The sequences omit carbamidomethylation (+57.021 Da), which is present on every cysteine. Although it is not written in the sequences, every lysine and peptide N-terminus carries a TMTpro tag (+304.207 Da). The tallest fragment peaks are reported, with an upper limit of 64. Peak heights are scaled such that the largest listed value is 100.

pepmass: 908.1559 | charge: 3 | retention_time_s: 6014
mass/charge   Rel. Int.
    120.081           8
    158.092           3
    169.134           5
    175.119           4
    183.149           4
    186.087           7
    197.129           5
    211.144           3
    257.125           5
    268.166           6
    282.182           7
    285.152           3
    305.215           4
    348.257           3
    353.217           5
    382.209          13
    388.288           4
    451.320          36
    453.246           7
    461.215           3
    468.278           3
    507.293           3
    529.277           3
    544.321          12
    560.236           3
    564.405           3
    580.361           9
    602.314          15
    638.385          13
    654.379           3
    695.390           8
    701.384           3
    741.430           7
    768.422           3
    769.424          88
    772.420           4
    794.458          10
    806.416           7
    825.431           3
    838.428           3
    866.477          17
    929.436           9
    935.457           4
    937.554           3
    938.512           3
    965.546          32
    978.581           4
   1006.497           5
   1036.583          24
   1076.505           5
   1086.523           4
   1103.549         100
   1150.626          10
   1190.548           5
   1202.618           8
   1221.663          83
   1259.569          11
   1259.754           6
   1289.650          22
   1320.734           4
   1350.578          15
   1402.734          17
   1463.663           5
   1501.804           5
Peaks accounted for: {"y1 +R": 175.119, "y4 +LQQ": 544.321, "y6 +FD": 806.416, "y7 +E": 935.457, "y8 +A": 1006.497, "y9 +P": 1103.549, "y10 +V": 1202.618, "y11 +S": 1289.650, "y12 +I": 1402.734, "y13 +V": 1501.804, "b1 +Y": 468.278, "b3 +LG": 638.385, "b4 +M": 769.424, "b5 +P": 866.477, "b6 +V": 965.546, "b7 +A": 1036.583, "b8 +N": 1150.626, "b9 +A": 1221.663, "b10 +V": 1320.734, "y1-NH3": 158.092, "y9-NH3": 1086.523, "a4": 741.430, "a6": 937.554, "int PV-CO": 169.134, "int AN": 186.087, "int PV": 197.129, "int QQ": 257.125, "int PVA": 268.166, "int PVAN": 382.209, "int PVANA": 453.246, "int PAEFD": 560.236, "imm F": 120.081, "cleaved tag": 305.215}
Possible identities:
1) YLGMPVANAVISVPAEFDLQQR	99%
PTMs: only the fixed ones
Elemental formula: C117[13C]7H197N29[15N]2O35S
Explained intensity: 73%
Cleavages seen: 17 of 21
Neutral mass: 2721.446 Da
Order not shown by the fragments: L2-G3, F17-D18, L19-Q21

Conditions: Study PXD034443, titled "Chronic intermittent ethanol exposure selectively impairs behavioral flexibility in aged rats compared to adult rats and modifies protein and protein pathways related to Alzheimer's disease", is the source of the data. The sample is from Rattus norvegicus. Experimental condition: material: hippocampus; time: young adult (8 weeks old at start); tmt mix: ethanol gavage and water gavage rats; fraction: 11. Digested with trypsin. Mass spectrometer: Q Exactive HF.